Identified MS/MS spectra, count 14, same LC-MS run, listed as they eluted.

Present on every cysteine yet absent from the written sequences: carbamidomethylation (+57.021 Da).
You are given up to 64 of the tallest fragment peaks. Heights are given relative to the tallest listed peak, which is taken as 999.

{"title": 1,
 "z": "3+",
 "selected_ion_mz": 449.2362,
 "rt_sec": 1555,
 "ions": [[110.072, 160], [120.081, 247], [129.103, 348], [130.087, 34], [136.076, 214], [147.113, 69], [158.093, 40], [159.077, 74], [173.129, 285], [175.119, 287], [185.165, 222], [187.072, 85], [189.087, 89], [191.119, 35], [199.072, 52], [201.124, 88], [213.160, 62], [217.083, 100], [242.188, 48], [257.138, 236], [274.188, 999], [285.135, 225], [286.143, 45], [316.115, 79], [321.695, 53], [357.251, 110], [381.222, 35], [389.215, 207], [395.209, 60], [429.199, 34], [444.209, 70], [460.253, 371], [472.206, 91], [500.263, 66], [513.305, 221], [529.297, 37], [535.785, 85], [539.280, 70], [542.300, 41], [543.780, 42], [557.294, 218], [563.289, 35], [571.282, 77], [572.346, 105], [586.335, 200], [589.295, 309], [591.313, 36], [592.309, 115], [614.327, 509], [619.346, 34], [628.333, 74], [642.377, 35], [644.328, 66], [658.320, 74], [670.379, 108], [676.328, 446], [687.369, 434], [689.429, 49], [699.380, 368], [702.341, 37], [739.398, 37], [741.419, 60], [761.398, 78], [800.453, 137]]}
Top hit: IKGEELSEAN(deam)VR (prob. 0.99)
PTMs: deamidation on N10
Elemental formula: C56H96N16O22
Calculated monoisotopic mass: 1344.6885 Da
Error: -1.3 ppm
Taxon: Homo sapiens
Measured neutral mass: 1344.687 Da
Order not fixed by the main ion series: I1-K2, G3-E5
Marked peaks: 274.188 (y2), 676.328 (y6), 460.253 (y4), 589.295 (y5), 175.119 (y1), 557.294 (b5), 389.215 (y3), 670.379 (b6), 316.115 (internal-GEE), 571.282 (y5-H2O), 658.320 (y6-H2O), 444.209 (internal-KGEE), 539.280 (b5-H2O), 395.209 (y7++), 242.188 (b2), 286.143 (y5-H2O++), 158.093 (y1-NH3), 529.297 (a5), 739.398 (b7-H2O), 429.199 (internal-GEEL)

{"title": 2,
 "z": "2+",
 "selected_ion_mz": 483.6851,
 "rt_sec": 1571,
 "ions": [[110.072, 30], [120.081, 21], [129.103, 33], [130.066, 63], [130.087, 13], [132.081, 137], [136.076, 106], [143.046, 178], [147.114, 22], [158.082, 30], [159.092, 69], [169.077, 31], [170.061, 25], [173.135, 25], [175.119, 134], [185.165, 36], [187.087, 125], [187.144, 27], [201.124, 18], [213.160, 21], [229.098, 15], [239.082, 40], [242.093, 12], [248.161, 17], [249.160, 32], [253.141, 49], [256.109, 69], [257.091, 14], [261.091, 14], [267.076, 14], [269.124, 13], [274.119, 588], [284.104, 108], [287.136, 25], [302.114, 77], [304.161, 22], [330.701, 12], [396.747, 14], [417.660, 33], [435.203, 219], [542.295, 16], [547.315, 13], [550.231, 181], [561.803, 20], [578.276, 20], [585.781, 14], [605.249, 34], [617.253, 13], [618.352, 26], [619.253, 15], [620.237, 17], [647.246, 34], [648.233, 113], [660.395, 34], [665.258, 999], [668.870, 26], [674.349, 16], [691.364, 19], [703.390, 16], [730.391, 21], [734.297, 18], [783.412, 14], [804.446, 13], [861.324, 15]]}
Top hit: DWN(deam)DMER (prob. 0.99)
PTMs: deamidation on N3
Elemental formula: C39H55N11O16S
Calculated monoisotopic mass: 965.3549 Da
Error: +0.8 ppm
Measured neutral mass: 965.356 Da
Order not fixed by the main ion series: D1-W2
Marked peaks: 665.258 (y5), 274.119 (a2), 435.203 (y3), 550.231 (y4), 175.119 (y1), 648.233 (y5-NH3), 284.104 (b2-H2O), 302.114 (b2), 159.092 (immonium W), 647.246 (y5-H2O), 417.660 (y6-NH3++), 287.136 (y2-NH3), 304.161 (y2), 261.091 (internal-ME)

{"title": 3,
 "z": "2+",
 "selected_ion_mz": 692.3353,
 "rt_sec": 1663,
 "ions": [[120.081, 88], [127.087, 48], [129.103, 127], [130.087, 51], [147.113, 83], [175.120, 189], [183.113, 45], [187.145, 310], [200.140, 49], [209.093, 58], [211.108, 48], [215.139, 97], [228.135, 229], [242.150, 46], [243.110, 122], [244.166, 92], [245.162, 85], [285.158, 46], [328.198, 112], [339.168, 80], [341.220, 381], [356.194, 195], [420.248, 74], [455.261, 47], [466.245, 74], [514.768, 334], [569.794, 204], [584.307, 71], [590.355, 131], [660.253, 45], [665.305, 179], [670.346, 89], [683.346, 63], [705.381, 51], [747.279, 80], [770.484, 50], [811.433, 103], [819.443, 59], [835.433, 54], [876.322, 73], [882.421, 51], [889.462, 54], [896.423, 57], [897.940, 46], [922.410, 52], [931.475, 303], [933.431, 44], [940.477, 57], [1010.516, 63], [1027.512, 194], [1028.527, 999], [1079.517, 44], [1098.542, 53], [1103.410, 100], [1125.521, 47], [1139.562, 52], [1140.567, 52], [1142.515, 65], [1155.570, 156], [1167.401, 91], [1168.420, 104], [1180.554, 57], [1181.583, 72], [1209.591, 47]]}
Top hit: GGIGASENLENPPK selected as M+1 (prob. 0.90)
PTMs: none
Elemental formula: C58H95N17O22
Calculated monoisotopic mass: 1381.6838 Da
Taxon: Homo sapiens
Measured neutral mass: 1382.656 Da (M+1 peak)
Order not fixed by the main ion series: G1-I3, N8-L9
Marked peaks: 341.220 (y3), 228.135 (b3), 356.194 (b5), 1027.512 (y9), 1155.570 (y11), 129.103 (y1-H2O), 328.198 (a5), 811.433 (y7), 244.166 (y2), 147.113 (y1), 584.307 (y5), 940.477 (y8), 1098.542 (y10), 130.087 (y1-NH3), 200.140 (a3), 455.261 (y4), 285.158 (b4), 242.150 (internal-IGA)

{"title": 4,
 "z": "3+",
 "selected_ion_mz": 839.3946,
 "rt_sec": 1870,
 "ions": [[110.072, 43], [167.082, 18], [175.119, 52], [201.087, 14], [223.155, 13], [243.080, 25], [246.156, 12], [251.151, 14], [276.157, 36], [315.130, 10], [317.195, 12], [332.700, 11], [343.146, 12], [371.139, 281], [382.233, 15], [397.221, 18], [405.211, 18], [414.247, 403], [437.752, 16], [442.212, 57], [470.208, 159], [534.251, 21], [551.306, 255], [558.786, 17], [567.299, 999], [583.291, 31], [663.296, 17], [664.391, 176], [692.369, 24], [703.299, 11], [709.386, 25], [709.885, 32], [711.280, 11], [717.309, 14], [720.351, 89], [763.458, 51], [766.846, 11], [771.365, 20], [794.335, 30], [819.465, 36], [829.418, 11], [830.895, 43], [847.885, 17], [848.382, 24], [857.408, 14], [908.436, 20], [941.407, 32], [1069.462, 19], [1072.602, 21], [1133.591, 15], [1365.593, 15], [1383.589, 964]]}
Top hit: (ac)-AKTCTFILRGGAEQFMEETER (prob. 0.90)
PTMs: acetylation on the N-terminus
Elemental formula: C107H170N30O36S2
Calculated monoisotopic mass: 2515.1835 Da
Error: -8.6 ppm
Taxon: Homo sapiens
Measured neutral mass: 2515.162 Da
Order not fixed by the main ion series: A1-R9, G10-E13, T19-E20
Marked peaks: 1383.589 (y12), 175.119 (y1), 941.407 (y7), 794.335 (y6), 534.251 (y4), 1069.462 (y8), 405.211 (y3), 663.296 (y5), 1365.593 (y12-H2O), 201.087 (internal-AE), 315.130 (internal-GGAE)

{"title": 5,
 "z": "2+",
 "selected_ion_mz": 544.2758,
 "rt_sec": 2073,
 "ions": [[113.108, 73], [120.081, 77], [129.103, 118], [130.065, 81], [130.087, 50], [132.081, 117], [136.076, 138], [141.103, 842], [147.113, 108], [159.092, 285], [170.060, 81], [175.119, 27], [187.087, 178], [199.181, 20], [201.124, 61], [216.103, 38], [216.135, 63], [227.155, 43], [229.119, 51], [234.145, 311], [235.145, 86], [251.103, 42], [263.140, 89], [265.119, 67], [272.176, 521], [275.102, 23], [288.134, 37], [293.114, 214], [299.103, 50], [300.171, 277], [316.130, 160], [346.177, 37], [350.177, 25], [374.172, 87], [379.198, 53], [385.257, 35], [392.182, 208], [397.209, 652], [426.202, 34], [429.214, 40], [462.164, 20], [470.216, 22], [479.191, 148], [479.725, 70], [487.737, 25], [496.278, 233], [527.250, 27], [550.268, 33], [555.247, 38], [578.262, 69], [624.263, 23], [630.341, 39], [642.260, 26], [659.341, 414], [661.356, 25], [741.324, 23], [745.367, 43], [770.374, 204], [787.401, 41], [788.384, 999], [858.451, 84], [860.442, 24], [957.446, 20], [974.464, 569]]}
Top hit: IWQ(deam)YVYSK (prob. 0.99)
PTMs: deamidation on Q3
Elemental formula: C54H74N10O14
Calculated monoisotopic mass: 1086.5386 Da
Error: -1.4 ppm
Measured neutral mass: 1086.537 Da
Order not fixed by the main ion series: none
Marked peaks: 788.384 (y6), 397.209 (y3), 974.464 (y7), 272.176 (a2), 659.341 (y5), 234.145 (y2), 159.092 (immonium W), 300.171 (b2), 496.278 (y4), 293.114 (internal-Q(deam)Y), 392.182 (internal-Q(deam)YV), 770.374 (y6-H2O), 316.130 (internal-WQ(deam)), 479.191 (internal-WQ(deam)Y), 136.076 (immonium Y), 129.103 (y1-H2O), 147.113 (y1), 263.140 (internal-YV), 235.145 (internal-YV-CO), 578.262 (internal-WQ(deam)YV), 265.119 (internal-Q(deam)Y-CO), 216.135 (y2-H2O), 379.198 (y3-H2O), 130.087 (y1-NH3), 251.103 (internal-YS), 429.214 (b3), 555.247 (internal-Q(deam)YVY), 288.134 (internal-WQ(deam)-CO), 426.202 (internal-YVY), 487.737 (y7++), 957.446 (y7-NH3)

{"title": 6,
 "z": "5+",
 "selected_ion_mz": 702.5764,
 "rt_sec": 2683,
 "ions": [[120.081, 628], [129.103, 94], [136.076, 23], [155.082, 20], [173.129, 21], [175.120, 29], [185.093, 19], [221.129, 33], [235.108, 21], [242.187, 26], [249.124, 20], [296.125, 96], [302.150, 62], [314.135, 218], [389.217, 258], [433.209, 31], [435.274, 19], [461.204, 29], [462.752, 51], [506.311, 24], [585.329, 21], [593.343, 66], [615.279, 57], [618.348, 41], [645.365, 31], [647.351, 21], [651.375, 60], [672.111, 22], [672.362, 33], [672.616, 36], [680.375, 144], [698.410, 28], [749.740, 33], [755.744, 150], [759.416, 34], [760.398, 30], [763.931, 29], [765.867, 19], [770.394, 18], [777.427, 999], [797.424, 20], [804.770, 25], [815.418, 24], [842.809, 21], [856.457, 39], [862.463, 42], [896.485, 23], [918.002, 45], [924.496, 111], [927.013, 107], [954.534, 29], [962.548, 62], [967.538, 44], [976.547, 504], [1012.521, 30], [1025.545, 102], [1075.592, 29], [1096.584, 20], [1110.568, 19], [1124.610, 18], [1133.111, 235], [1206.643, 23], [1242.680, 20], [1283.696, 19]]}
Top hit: LKDEVLKETVSQRPGATVPTDFATFPSSAFLR selected as M+1 (prob. 0.90)
PTMs: none
Elemental formula: C158H251N41O49
Calculated monoisotopic mass: 3506.8409 Da
Taxon: Homo sapiens
Measured neutral mass: 3507.846 Da (M+1 peak)
Order not fixed by the main ion series: L1-K2, D3-V5, K7-R13, P14-T17, P19-T20, F30-L31
Marked peaks: 777.427 (y7), 120.081 (immonium F), 976.547 (b18++), 389.217 (y7++), 1133.111 (b21++), 314.135 (internal-PTD), 755.744 (b21+++), 680.375 (y6), 924.496 (y8), 927.013 (b17++), 1025.545 (y9), 296.125 (internal-PTD-H2O), 593.343 (y5), 462.752 (y8++), 918.002 (b17-H2O++), 967.538 (b18-H2O++), 618.348 (b17+++), 759.416 (y7-H2O), 221.129 (internal-TF-CO), 433.209 (internal-TFPS), 760.398 (y7-NH3), 175.120 (y1), 763.931 (b13++), 461.204 (internal-PTDF), 1075.592 (b20++), 698.410 (b6), 242.187 (b2), 804.770 (b22+++), 506.311 (y4), 1206.643 (b22++), 585.329 (b5), 155.082 (internal-PG), 249.124 (internal-TF), 1096.584 (y10), 435.274 (y3), 185.093 (internal-PS)

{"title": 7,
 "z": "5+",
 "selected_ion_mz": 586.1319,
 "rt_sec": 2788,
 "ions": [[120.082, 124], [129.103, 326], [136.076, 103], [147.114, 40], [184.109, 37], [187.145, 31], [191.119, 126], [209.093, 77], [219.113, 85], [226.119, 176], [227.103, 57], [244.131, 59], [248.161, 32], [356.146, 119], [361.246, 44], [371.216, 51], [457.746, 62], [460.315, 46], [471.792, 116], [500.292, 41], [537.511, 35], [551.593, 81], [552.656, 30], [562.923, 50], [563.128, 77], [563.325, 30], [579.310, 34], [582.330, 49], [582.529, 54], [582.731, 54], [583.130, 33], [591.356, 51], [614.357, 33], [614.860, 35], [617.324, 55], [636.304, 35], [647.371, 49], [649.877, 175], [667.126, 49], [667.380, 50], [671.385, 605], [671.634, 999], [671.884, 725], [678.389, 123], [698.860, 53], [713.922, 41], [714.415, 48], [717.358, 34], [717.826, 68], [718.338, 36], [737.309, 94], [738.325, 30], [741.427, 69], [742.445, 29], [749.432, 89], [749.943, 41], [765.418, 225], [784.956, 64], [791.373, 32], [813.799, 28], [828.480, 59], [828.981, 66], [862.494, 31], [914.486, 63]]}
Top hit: DKPAQIRFSNISAAKAVADAIRTSLGPK selected as M+1 (prob. 0.90)
PTMs: none
Elemental formula: C128H217N39O39
Calculated monoisotopic mass: 2924.6196 Da
Taxon: Homo sapiens
Measured neutral mass: 2925.623 Da (M+1 peak)
Order not fixed by the main ion series: D1-K2, A4-N10, V17-D19, A20-P27
Marked peaks: 129.103 (y1-H2O), 226.119 (b2-H2O), 649.877 (y13++), 120.082 (immonium F), 471.792 (y9++), 741.427 (y7-NH3), 828.981 (y17++ isotope), 784.956 (y16++), 244.131 (b2), 828.480 (y17++), 227.103 (b2-NH3), 582.731 (precursor-NH3^5 isotope), 582.529 (precursor-NH3^5), 371.216 (y7-NH3++), 582.330 (precursor-H2O^5), 713.922 (y14++), 147.114 (y1), 614.860 (y12++ isotope), 579.310 (b10++), 614.357 (y12++), 862.494 (y25+++), 552.656 (y17+++)

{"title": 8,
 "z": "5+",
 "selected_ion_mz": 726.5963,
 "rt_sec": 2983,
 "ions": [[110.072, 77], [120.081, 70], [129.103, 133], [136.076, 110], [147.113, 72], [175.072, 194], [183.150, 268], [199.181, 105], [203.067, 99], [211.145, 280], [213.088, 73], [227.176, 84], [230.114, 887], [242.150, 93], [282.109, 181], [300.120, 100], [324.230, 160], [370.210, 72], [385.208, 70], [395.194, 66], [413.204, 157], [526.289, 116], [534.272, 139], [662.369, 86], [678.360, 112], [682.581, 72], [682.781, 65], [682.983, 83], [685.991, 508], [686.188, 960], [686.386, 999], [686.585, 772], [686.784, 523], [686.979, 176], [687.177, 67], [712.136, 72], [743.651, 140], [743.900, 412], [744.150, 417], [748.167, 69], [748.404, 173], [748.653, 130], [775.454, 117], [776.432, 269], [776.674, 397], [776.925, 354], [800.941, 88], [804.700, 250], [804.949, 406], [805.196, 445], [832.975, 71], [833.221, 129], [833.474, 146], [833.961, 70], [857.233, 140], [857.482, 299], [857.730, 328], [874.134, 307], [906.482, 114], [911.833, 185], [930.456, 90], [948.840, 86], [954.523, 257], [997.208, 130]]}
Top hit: DSPLLLQQISAMRLHISQLQHENSILKGAQMK selected as M+1 (prob. 0.90)
PTMs: none
Elemental formula: C157H267N47O47S2
Calculated monoisotopic mass: 3626.9389 Da
Taxon: Homo sapiens
Measured neutral mass: 3627.945 Da (M+1 peak)
Order not fixed by the main ion series: D1-S2, S10-I16, S17-Q20, H21-I25, G28-M31
Marked peaks: 874.134 (y23+++), 954.523 (y25+++), 175.072 (a2), 911.833 (y24+++), 282.109 (b3-H2O), 413.204 (b4), 534.272 (y5), 129.103 (y1-H2O), 997.208 (y26+++), 775.454 (y7), 526.289 (b5), 906.482 (y16++), 678.360 (y12++), 300.120 (b3), 203.067 (b2), 662.369 (y6), 110.072 (immonium H), 147.113 (y1), 385.208 (a4), 395.194 (b4-H2O)

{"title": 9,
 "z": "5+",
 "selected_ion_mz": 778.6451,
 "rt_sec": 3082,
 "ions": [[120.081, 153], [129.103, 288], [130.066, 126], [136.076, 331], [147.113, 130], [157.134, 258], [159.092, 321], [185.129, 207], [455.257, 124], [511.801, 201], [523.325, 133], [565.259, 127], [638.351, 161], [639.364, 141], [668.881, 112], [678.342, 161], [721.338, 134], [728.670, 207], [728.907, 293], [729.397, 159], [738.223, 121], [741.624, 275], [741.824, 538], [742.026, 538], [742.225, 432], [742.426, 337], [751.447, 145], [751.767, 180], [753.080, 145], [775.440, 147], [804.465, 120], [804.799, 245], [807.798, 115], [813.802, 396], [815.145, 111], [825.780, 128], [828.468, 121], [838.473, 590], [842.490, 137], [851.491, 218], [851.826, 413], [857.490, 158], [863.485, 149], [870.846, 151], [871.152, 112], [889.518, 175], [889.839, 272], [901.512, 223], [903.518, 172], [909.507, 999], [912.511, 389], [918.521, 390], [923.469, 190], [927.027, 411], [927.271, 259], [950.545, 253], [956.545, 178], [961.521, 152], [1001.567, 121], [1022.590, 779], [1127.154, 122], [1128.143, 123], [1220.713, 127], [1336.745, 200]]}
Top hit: LAPKDIKIKISAPQERLYSTWIGGSILASLDTFKK selected as M+1 (prob. 0.85)
PTMs: none
Elemental formula: C180H295N45O50
Calculated monoisotopic mass: 3887.1924 Da
Taxon: Homo sapiens
Measured neutral mass: 3888.189 Da (M+1 peak)
Order not fixed by the main ion series: L1-A2, P3-Y18, S19-T20, T32-K34
Marked peaks: 909.507 (y8), 1022.590 (y9), 838.473 (y7), 741.824 (y33^5 isotope), 742.026 (y33^5 2nd isotope), 742.225 (y33^5 3rd isotope), 851.826 (b22+++ isotope), 813.802 (b21+++), 918.521 (b25+++), 912.511 (y17++), 136.076 (immonium Y), 159.092 (immonium W), 129.103 (y1-H2O), 741.624 (y33^5), 157.134 (a2), 851.491 (b22+++), 185.129 (b2), 511.801 (y9++), 1336.745 (y13), 751.767 (b20+++), 889.518 (b24+++), 638.351 (y5), 120.081 (immonium F), 751.447 (y6), 523.325 (y4), 147.113 (y1), 455.257 (y8++), 1127.154 (b20++), 668.881 (y13++)

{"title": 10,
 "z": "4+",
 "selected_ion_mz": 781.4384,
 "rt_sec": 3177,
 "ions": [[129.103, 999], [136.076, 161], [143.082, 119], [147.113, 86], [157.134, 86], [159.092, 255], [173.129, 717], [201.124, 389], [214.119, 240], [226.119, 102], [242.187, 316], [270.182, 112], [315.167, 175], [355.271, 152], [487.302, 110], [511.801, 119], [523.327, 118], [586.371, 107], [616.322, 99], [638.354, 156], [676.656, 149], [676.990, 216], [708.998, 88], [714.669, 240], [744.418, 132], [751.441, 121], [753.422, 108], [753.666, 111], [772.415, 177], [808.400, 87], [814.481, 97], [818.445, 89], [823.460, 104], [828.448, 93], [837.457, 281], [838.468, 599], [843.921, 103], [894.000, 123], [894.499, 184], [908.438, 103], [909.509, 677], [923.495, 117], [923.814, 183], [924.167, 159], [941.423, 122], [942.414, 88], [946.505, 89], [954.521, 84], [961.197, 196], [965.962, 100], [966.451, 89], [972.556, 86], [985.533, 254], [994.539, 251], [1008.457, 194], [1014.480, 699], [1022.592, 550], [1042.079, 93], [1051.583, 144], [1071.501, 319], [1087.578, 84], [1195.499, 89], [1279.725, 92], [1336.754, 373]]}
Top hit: IKISAPQERLYSTWIGGSILASLDTFKK (prob. 0.99)
PTMs: none
Elemental formula: C144H232N36O41
Calculated monoisotopic mass: 3121.7176 Da
Error: +2.2 ppm
Taxon: Homo sapiens
Measured neutral mass: 3121.724 Da
Order not fixed by the main ion series: I1-K2, S4-T13, G17-S18, T25-K27
Marked peaks: 129.103 (y1-H2O), 173.129 (internal-IS-CO), 909.509 (y8), 838.468 (y7), 1022.592 (y9), 201.124 (internal-IS), 1336.754 (y13), 242.187 (b2), 837.457 (b14++), 159.092 (immonium W), 985.533 (b18-H2O++), 994.539 (b18++), 961.197 (y26+++), 894.499 (b15++ isotope), 315.167 (internal-IGGS), 136.076 (immonium Y), 638.354 (y5), 355.271 (b3), 744.418 (b13++), 894.000 (b15++), 751.441 (y6), 511.801 (y9++), 523.327 (y4), 923.495 (y25+++), 226.119 (internal-PQ), 828.448 (b14-H2O++), 1042.079 (b19-H2O++), 1279.725 (y12), 147.113 (y1)

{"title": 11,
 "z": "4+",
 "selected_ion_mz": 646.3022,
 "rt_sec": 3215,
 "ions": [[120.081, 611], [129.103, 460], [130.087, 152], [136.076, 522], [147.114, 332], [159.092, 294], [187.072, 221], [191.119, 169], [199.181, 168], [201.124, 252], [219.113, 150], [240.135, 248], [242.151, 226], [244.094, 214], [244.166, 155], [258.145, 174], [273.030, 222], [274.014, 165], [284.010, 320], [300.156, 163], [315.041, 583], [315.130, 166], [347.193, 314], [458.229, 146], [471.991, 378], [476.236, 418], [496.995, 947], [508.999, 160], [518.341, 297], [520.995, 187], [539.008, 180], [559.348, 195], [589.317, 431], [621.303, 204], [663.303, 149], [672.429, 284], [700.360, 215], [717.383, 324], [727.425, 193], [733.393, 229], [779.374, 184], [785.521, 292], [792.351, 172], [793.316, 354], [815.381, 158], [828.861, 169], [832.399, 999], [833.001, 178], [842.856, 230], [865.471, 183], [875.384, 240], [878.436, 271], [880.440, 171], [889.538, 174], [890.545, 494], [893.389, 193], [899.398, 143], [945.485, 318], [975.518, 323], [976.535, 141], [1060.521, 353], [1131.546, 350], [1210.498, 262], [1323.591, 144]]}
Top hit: EKEFEETMDALQADIDQLEAEK (prob. 0.99)
PTMs: none
Elemental formula: C109H172N26O44S
Calculated monoisotopic mass: 2581.1741 Da
Error: +2.1 ppm
Taxon: Homo sapiens
Measured neutral mass: 2581.180 Da
Order not fixed by the main ion series: E1-K2, E3-E5, M8-A10, A20-E21
Marked peaks: 832.399 (y7), 120.081 (immonium F), 129.103 (y1-H2O), 589.317 (y5), 476.236 (y4), 1060.521 (y9), 1131.546 (y10), 147.114 (y1), 717.383 (y6), 945.485 (y8), 347.193 (y3), 1210.498 (b10), 240.135 (b2-H2O), 875.384 (b7-H2O), 700.360 (y6-NH3), 621.303 (y11-H2O++), 893.389 (b7), 258.145 (b2), 792.351 (b6), 315.130 (internal-QAD), 300.156 (internal-DAL), 815.381 (y7-NH3), 130.087 (y1-NH3), 663.303 (b5), 458.229 (y4-H2O), 1323.591 (b11)

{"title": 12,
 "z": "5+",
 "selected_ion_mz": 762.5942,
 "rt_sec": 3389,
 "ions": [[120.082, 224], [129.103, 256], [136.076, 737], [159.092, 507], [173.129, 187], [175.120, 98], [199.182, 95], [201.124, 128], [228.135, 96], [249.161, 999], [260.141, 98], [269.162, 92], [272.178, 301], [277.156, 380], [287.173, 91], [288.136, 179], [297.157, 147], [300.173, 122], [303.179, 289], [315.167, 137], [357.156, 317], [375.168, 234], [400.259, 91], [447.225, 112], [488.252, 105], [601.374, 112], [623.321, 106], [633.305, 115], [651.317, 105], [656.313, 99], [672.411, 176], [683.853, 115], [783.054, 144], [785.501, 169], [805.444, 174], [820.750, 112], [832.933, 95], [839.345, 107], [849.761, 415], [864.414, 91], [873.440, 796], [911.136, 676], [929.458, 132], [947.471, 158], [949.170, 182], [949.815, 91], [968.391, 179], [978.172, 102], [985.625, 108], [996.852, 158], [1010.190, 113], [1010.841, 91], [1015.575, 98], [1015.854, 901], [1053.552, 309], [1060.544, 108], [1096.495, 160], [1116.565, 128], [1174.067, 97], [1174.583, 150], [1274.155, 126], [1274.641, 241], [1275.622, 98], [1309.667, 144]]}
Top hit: LYSTWIGGSILASLDTFKKMWVSKKEYEEDGAR (prob. 0.99)
PTMs: none
Elemental formula: C174H266N42O52S
Calculated monoisotopic mass: 3807.9182 Da
Error: +4.3 ppm
Taxon: Homo sapiens
Measured neutral mass: 3807.935 Da
Order not fixed by the main ion series: L1-Y2, S3-W5, G8-I10, T16-K19, M20-V22, S23-K24, E26-D30, G31-A32
Marked peaks: 249.161 (a2), 1015.854 (y27+++), 873.440 (y22+++), 136.076 (immonium Y), 911.136 (y23+++), 159.092 (immonium W), 849.761 (y21+++), 277.156 (b2), 357.156 (internal-STW-H2O), 1053.552 (y28+++), 272.178 (internal-WI-CO), 303.179 (y3), 375.168 (internal-STW), 120.082 (immonium F), 173.129 (internal-SI-CO), 968.391 (y8), 288.136 (internal-TW), 1096.495 (y9), 996.852 (y26+++), 947.471 (b9-H2O), 1309.667 (y22++), 783.054 (y19+++), 315.167 (internal-IGGS), 201.124 (internal-SI), 1116.565 (y18++), 300.173 (internal-WI), 633.305 (b5-H2O), 820.750 (y20+++), 447.225 (b4-H2O), 1060.544 (b10-H2O), 623.321 (a5), 488.252 (internal-STWI), 651.317 (b5), 656.313 (y11++), 260.141 (internal-TW-CO), 175.120 (y1), 1174.067 (y19++), 228.135 (internal-IGG), 864.414 (y14++)

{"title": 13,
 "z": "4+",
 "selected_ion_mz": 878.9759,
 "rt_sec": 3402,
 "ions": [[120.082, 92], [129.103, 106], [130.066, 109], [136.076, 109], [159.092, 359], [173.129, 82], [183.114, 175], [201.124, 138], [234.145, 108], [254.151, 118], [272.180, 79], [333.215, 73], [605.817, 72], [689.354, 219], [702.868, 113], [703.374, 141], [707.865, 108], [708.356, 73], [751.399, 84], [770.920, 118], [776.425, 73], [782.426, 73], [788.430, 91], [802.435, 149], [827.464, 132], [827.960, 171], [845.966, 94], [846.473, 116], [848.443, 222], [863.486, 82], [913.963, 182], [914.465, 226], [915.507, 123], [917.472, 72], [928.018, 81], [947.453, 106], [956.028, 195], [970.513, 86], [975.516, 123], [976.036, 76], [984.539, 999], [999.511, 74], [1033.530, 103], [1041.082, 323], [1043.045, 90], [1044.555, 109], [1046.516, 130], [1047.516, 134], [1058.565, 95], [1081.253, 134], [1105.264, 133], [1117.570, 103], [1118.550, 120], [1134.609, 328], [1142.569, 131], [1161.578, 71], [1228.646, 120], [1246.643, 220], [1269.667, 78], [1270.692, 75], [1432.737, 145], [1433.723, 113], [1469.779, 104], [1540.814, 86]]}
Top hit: ISAPQERLYSTWIGGSILASLDTFKKMWVSK (prob. 0.90)
PTMs: none
Elemental formula: C162H254N40O45S
Calculated monoisotopic mass: 3511.8537 Da
Error: +5.9 ppm
Measured neutral mass: 3511.874 Da
Order not fixed by the main ion series: I1-S2, P4-R7, L8-Y9, S10-T11, G15-I17, S20-L21, D22-W28, S30-K31
Marked peaks: 984.539 (y18++), 159.092 (immonium W), 1041.082 (y19++), 1246.643 (b11), 956.028 (y17++), 183.114 (b2-H2O), 827.960 (y14++ isotope), 1432.737 (b12), 201.124 (b2), 1081.253 (y28+++), 827.464 (y14++), 975.516 (y18-H2O++), 1228.646 (b11-H2O), 770.920 (y13++), 254.151 (b3-H2O), 136.076 (immonium Y), 707.865 (b12-H2O++), 234.145 (y2), 129.103 (y1-H2O), 1469.779 (y12), 1058.565 (b9), 120.082 (immonium F), 1540.814 (y13), 173.129 (a2), 1269.667 (y10), 976.036 (y18-NH3++), 782.426 (b7), 708.356 (b12-NH3++), 333.215 (y3)

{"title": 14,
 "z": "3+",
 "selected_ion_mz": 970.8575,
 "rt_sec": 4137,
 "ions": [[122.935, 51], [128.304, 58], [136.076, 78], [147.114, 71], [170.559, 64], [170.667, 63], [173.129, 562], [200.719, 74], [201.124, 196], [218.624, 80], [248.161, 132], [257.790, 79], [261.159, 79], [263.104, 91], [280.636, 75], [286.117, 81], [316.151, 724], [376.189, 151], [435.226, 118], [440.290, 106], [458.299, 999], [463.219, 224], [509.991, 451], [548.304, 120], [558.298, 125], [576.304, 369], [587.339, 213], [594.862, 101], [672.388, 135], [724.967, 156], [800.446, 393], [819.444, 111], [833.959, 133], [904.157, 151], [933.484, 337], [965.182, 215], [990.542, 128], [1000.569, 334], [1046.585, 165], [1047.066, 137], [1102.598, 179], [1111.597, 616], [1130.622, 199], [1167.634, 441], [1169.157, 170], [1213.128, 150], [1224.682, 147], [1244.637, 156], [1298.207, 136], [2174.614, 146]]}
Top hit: SLDFLIELLHKDQLDETVNVEPLTK selected as M+1 (prob. 0.90)
PTMs: none
Elemental formula: C131H213N31O43
Calculated monoisotopic mass: 2908.5434 Da
Taxon: Homo sapiens
Measured neutral mass: 2909.551 Da (M+1 peak)
Order not fixed by the main ion series: S1-L2, I6-L9, H10-L14, D15-E16, T17-V18, N19-V20, P22-L23
Marked peaks: 458.299 (y4), 316.151 (b3), 1111.597 (y10-H2O), 173.129 (a2), 1167.634 (y20++), 800.446 (y7), 576.304 (b5), 933.484 (y16++), 1000.569 (y9), 463.219 (b4), 587.339 (y5), 201.124 (b2), 1244.637 (y11), 376.189 (internal-LDF), 248.161 (y2), 558.298 (b5-H2O), 435.226 (a4), 440.290 (y4-H2O), 263.104 (internal-DF), 261.159 (internal-FL), 147.114 (y1)

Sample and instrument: Sample from Homo sapiens. Proteolysis was carried out with trypsin. The spectra were recorded with HCD fragmentation.